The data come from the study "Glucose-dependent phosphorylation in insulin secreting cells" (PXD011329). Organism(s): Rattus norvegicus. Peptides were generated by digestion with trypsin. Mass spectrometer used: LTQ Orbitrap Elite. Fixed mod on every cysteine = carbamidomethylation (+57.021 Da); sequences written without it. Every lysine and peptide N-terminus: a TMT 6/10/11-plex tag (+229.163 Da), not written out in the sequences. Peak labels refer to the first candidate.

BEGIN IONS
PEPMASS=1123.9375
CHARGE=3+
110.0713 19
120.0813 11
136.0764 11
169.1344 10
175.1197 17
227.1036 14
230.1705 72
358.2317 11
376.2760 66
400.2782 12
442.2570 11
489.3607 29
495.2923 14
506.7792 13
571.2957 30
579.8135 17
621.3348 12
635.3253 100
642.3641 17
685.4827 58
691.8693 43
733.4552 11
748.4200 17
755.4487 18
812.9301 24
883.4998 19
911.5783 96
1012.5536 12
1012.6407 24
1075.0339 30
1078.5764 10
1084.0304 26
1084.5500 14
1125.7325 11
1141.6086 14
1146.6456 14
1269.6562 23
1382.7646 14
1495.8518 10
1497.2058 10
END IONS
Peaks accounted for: y_1 +K 376.2760, y_2 +L 489.3607, y_4 +PV 685.4827, y_6 +PE 911.5783, y_7 +T 1012.6407, y_8 +L 1125.7325, b_1 +Q 358.2317, b_2 +H 495.2923, b_3 +F 642.3641, b_4 +I 755.4487, b_5 +Q 883.4998, b_5^2+ 442.2570, b_6 +E 1012.5536, b_6^2+ 506.7792, b_7 +E 1141.6086, b_7^2+ 571.2957, b_8 +Q 1269.6562, b_8^2+ 635.3253, b_9 +I 1382.7646, b_9^2+ 691.8693, b_10 +L 1495.8518, b_10^2+ 748.4200, b_11^2+ +E 812.9301, int PE 227.1036, imm H 110.0713, imm F 120.0813, intact tag 230.1705
Candidates: {"QHFIQEEQILEIDCTMLTPEPVLK": 0.99}
Mods: only the fixed ones | Precursor mass error: +4.2 ppm | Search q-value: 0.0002 | Order taken from the database: I12-M16, P19-E20, P21-V22